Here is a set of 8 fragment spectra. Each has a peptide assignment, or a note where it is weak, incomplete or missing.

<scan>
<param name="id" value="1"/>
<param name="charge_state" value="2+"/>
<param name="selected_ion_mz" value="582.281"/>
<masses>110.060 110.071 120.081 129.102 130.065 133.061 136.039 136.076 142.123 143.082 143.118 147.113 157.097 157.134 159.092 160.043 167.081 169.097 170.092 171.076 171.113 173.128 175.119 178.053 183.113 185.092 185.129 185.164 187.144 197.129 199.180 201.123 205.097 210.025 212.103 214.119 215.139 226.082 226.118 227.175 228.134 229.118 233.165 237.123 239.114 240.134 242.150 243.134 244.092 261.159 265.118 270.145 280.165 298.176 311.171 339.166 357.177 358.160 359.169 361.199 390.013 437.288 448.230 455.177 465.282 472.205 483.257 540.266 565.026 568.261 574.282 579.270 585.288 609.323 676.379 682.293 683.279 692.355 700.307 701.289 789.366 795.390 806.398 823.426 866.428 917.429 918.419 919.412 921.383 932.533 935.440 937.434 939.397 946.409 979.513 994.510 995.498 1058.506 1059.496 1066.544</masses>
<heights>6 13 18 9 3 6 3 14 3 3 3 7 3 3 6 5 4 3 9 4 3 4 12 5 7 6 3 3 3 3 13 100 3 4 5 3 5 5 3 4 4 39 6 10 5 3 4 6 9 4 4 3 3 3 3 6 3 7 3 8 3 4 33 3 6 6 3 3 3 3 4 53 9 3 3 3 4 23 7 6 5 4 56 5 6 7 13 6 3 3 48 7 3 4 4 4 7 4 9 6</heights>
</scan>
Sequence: DLQ(deam)NLMSWR - very high
Modified residues: deamidation on Q3 | Formula: C50H78N14O16S
Peaks accounted for: 159.092 imm. W, 175.119 y1, 201.123 a2, 215.139 int. LQ(deam)-CO, 228.134 int. NL, 229.118 b2, 243.134 int. LQ(deam), 244.092 int. Q(deam)N, 357.177 int. LQ(deam)N, 358.160 b3, 361.199 y2, 448.230 y3, 455.177 b4-NH3, 472.205 b4, 568.261 b5-NH3, 579.270 y4, 585.288 b5, 692.355 y5, 789.366 y6-NH3, 806.398 y6, 917.429 y7-H2O, 918.419 y7-NH3, 935.440 y7

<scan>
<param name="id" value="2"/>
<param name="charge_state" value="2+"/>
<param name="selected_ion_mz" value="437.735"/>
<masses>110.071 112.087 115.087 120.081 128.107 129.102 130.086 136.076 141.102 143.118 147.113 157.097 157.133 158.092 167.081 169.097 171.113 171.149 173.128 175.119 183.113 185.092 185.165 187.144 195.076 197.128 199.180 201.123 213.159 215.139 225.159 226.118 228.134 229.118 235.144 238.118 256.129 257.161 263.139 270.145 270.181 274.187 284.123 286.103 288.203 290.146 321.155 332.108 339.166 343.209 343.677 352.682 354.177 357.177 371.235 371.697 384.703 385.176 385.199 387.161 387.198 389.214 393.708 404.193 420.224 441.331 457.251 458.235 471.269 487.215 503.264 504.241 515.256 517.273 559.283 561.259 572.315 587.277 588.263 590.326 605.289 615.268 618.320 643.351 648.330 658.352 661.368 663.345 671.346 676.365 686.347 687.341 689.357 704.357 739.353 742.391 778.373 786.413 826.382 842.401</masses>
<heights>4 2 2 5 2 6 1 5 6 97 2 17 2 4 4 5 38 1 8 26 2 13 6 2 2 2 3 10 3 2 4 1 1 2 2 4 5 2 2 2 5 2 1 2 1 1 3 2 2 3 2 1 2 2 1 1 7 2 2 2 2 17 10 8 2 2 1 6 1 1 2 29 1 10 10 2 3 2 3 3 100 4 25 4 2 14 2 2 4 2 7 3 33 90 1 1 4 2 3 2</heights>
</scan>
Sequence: GIVTDS(fo)VR - high
Modified residues: formylation on S6 | Formula: C36H63N11O14
Peaks accounted for: 112.087 imm. R-NH3, 143.118 a2, 158.092 y1-NH3, 171.113 b2, 173.128 int. VT-CO, 175.119 y1, 183.113 int. VT-H2O, 185.165 int. IV-CO, 201.123 int. VT, 213.159 int. IV, 257.161 y2-NH3, 270.181 b3, 274.187 y2, 332.108 int. TDS(fo), 343.677 y6-H2O++, 352.682 y6++, 389.214 y3, 487.215 y4-NH3, 504.241 y4, 587.277 y5-H2O, 588.263 y5-NH3, 605.289 y5, 686.347 y6-H2O, 704.357 y6

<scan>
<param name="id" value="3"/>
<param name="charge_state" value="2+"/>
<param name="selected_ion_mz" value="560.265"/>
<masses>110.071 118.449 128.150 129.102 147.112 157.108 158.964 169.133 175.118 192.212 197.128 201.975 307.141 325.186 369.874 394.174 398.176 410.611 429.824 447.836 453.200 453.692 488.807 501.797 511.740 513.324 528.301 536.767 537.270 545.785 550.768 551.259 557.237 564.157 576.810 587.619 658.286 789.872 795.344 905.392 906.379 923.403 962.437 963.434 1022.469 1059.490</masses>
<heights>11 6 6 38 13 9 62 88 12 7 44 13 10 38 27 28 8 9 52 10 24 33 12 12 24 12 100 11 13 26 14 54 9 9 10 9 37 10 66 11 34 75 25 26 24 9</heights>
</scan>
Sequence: PVQHTYSC(cam)K - very high
Modified residues: carbamidomethylation on C8 | Formula: C48H74N14O15S
Peaks accounted for: 110.071 imm. H, 129.102 y1-H2O, 147.112 y1, 169.133 a2, 197.128 b2, 307.141 y2, 325.186 b3, 394.174 y3, 398.176 y6++, 453.200 y7-H2O++, 453.692 y7-NH3++, 511.740 y8++, 551.259 precursor-H2O++, 557.237 y4, 658.286 y5, 795.344 y6, 905.392 y7-H2O, 906.379 y7-NH3, 923.403 y7, 1022.469 y8

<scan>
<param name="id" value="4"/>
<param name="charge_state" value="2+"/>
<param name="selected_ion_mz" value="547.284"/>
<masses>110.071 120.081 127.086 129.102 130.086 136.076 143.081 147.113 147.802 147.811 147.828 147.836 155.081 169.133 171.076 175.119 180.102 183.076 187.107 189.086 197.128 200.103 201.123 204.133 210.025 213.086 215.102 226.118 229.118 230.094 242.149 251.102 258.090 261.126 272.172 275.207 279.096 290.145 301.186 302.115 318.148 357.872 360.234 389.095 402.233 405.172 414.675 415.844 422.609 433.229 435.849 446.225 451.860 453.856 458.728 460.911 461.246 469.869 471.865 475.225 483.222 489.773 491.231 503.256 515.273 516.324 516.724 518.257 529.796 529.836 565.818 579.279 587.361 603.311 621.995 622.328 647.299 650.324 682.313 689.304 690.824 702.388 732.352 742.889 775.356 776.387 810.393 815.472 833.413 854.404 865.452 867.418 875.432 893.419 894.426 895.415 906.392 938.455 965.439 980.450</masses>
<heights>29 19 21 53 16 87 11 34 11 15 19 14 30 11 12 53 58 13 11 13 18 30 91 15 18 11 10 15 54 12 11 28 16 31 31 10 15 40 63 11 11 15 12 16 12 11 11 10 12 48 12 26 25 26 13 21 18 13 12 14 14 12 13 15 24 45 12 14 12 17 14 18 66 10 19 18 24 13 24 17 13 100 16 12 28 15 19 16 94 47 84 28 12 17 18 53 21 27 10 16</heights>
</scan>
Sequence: DLYDAGVK(cam)R - high
Modified residues: carbamidomethylation on K8 | Formula: C47H76N14O16
Peaks accounted for: 136.076 imm. Y, 175.119 y1, 201.123 a2, 229.118 b2, 360.234 y2, 433.229 y7++, 489.773 y8++, 516.324 y4, 587.361 y5, 702.388 y6, 865.452 y7

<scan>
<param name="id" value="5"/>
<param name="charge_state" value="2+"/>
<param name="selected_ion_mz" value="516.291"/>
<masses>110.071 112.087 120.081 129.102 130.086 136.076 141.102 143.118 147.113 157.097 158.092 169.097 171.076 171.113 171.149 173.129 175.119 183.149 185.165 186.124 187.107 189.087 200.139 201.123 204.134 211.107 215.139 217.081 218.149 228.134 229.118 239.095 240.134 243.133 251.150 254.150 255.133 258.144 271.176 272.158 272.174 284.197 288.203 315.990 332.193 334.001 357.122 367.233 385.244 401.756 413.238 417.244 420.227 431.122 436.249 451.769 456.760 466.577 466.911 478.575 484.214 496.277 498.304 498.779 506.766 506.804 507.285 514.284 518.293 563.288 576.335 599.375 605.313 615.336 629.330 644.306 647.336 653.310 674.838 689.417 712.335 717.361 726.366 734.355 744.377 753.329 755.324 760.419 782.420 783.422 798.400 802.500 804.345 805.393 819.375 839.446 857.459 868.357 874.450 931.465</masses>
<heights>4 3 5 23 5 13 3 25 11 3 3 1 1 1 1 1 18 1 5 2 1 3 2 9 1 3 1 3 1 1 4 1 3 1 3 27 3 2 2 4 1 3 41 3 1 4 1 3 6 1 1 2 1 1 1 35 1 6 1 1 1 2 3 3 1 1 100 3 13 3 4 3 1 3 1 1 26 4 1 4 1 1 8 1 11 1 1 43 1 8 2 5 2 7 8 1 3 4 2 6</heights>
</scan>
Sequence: EK(me)IETELR - high
Modified residues: methylation on K2 | Formula: C44H78N12O16
Peaks accounted for: 112.087 imm. R-NH3, 158.092 y1-NH3, 175.119 y1, 215.139 int. IE-CO, 243.133 int. IE, 254.150 b2-H2O, 255.133 b2-NH3, 271.176 y2-NH3, 272.158 b2, 288.203 y2, 367.233 b3-H2O, 385.244 b3, 417.244 y3, 420.227 b7-H2O++, 451.769 y7++, 496.277 b4-H2O, 507.285 precursor-H2O++, 514.284 b4, 518.293 y4, 615.336 b5, 629.330 y5-H2O, 647.336 y5, 726.366 b6-H2O, 744.377 b6, 760.419 y6, 839.446 b7-H2O, 857.459 b7

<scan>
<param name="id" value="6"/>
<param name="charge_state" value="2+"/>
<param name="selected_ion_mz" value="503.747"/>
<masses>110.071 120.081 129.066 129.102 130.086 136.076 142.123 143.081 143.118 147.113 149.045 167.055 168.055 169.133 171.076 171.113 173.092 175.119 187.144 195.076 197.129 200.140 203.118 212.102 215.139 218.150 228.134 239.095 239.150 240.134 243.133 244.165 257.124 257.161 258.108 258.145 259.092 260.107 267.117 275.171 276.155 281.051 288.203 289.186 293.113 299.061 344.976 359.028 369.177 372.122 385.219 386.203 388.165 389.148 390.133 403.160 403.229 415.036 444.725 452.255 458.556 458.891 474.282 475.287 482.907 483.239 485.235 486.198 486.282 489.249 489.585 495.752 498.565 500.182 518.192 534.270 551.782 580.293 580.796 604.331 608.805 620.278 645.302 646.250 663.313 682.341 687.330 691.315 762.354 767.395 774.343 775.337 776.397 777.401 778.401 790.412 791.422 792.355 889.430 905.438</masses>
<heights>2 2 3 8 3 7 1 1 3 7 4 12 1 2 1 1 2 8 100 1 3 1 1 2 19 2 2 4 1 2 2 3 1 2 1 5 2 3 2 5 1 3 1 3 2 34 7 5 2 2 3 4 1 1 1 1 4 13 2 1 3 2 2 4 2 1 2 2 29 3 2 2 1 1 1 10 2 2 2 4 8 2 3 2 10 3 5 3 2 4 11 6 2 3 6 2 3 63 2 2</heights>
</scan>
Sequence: TIQ(deam)EMQQK - very high
Modified residues: deamidation on Q3 | Formula: C41H71N11O16S
Peaks accounted for: 129.102 y1-H2O, 130.086 y1-NH3, 147.113 y1, 187.144 a2, 197.129 b2-H2O, 215.139 b2, 243.133 int. IQ(deam), 257.124 int. QQ, 257.161 y2-H2O, 258.145 y2-NH3, 259.092 int. Q(deam)E, 260.107 int. MQ, 275.171 y2, 372.122 int. Q(deam)EM-H2O, 385.219 y3-H2O, 386.203 y3-NH3, 388.165 y6-NH3++, 389.148 int. EMQ, 390.133 int. Q(deam)EM, 403.229 y3, 518.192 int. Q(deam)EMQ, 534.270 y4, 645.302 y5-H2O, 663.313 y5, 774.343 y6-H2O, 792.355 y6, 905.438 y7

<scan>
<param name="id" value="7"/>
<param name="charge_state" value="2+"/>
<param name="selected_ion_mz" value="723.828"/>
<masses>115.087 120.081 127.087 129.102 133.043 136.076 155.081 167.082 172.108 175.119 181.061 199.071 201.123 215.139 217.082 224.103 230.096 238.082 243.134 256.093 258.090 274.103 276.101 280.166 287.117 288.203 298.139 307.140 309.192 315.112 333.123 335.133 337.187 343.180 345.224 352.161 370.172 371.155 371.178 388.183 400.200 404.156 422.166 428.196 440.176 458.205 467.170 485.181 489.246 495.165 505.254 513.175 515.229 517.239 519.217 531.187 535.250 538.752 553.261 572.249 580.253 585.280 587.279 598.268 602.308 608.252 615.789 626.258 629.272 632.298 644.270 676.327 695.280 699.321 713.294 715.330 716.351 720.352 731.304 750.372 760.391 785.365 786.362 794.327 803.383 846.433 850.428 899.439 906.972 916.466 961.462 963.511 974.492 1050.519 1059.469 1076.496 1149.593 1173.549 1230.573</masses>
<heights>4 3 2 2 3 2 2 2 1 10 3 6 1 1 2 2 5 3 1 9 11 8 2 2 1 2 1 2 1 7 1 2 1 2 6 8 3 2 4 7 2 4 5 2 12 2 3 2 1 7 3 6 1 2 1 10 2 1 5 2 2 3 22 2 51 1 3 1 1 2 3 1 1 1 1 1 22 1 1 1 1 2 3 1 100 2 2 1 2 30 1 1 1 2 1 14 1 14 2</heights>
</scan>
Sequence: (fo)-STGPC(cam)ISNPC(cam)GLR - low; else S(fo)TGPC(cam)ISNPC(cam)GLR - very low; else ST(fo)GPC(cam)ISNPC(cam)GLR - very low
Peaks accounted for, taking the likeliest candidate: 127.087 int. GP-CO, 133.043 imm. C(cam), 155.081 int. GP, 175.119 y1, 199.071 b2-H2O, 201.123 int. IS, 217.082 b2, 230.096 int. PC(cam)-CO, 256.093 b3-H2O, 258.090 int. PC(cam), 274.103 b3, 288.203 y2, 315.112 int. GPC(cam), 345.224 y3, 371.155 b4, 428.196 int. GPC(cam)I, 458.205 int. PC(cam)IS, 505.254 y4, 513.175 b5-H2O, 531.187 b5, 538.752 y9++, 572.249 int. PC(cam)ISN, 585.280 y5-NH3, 587.279 y10++, 602.308 y5, 615.789 y11++, 626.258 b6-H2O, 644.270 b6, 699.321 y6-NH3, 713.294 b7-H2O, 716.351 y6, 731.304 b7, 785.365 y7-H2O, 786.362 y7-NH3, 803.383 y7, 899.439 y8-NH3, 916.466 y8, 1059.469 y9-NH3, 1076.496 y9, 1173.549 y10, 1230.573 y11

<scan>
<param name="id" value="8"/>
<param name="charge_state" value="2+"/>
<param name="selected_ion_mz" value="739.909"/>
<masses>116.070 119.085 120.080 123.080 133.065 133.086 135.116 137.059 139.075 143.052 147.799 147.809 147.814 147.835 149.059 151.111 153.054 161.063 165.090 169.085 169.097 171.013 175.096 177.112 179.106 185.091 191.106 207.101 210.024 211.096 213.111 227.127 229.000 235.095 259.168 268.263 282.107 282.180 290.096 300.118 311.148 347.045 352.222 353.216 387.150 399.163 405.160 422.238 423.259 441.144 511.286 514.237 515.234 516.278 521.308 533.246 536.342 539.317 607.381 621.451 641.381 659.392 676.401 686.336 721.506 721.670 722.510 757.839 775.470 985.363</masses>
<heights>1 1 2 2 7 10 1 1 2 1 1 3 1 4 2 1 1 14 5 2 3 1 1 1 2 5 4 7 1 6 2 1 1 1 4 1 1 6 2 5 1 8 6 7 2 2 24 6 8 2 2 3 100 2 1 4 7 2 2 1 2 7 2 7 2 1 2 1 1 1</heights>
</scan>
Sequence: (fo)-LLPALASVPALPSDS - low
Peaks accounted for: 290.096 y3-H2O, 352.222 b3, 387.150 y4-H2O, 405.160 y4, 423.259 b4, 536.342 b5, 607.381 b6, 676.401 b7-H2O, 686.336 y7, 775.470 b8-H2O

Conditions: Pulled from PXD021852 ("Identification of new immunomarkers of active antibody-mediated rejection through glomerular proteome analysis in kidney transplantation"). Sampled organism(s): Homo sapiens. Proteolysis: trypsin. Measurements were performed with Orbitrap Fusion Lumos as the instrument.